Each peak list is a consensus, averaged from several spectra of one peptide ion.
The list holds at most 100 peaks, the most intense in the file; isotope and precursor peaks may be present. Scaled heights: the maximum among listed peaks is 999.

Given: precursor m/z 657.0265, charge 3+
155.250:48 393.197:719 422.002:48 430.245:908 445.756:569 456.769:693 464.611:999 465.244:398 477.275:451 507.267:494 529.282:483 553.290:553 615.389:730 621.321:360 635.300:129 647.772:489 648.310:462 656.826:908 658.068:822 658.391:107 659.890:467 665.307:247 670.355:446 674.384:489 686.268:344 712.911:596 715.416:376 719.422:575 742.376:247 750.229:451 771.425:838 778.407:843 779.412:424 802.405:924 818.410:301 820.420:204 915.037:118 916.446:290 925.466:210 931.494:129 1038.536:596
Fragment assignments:
665.307: y6
778.407: y7 +I
925.466: y8 +F
1038.536: y9 +L
529.282: b5
818.410: b8 +FAA
931.494: b9 +I
648.310: y6-NH3
779.412: y7 isotope
Best candidate: GINMLFAAILFIC[Carbamidomethyl]ALSSK 90%
Molecular formula: C91H149N21O23S2
Calculated monoisotopic mass: 1968.0577 Da

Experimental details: Origin (species): Zea mays. These are CID spectra.